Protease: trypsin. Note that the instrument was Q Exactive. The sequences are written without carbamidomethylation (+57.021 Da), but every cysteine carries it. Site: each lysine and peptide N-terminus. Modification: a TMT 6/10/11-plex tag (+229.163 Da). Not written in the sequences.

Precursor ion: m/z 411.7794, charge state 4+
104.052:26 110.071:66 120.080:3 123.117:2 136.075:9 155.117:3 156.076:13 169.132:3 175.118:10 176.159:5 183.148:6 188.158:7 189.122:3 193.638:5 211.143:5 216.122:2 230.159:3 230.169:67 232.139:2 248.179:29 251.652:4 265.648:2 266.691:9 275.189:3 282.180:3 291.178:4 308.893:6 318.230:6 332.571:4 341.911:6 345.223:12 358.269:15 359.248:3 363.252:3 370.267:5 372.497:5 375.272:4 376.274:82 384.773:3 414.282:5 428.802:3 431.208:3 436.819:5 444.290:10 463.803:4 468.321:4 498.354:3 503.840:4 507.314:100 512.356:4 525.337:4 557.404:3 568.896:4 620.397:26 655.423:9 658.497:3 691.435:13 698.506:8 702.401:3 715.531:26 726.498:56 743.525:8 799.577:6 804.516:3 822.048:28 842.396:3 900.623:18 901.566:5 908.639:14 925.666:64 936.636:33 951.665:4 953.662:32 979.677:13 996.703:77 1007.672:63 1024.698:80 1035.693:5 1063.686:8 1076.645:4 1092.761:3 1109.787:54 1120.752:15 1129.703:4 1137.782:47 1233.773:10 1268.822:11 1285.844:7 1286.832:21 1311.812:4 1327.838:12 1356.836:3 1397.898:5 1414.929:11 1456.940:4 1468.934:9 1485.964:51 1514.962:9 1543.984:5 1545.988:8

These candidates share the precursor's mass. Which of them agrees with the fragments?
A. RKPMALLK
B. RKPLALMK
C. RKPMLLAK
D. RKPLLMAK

RKPLALMK, candidate B.

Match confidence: very strong, 99%
Explained peaks:
104.052	immonium M
183.148	internal PL-CO
193.638	b1++
211.143	internal PL
230.169	cleaved tag
282.180	internal PLA
359.248	y1-NH3+
376.274	y1+
507.314	y2+
620.397	y3+
691.435	y4+
715.531	a2+
726.498	b2-NH3+
743.525	b2+
804.516	y5+
901.566	y6+
925.666	a4+
936.636	b4-NH3+
953.662	b4+
996.703	a5+
1007.672	b5-NH3+
1024.698	b5+
1109.787	a6+
1120.752	b6-NH3+
1137.782	b6+
1268.822	b7+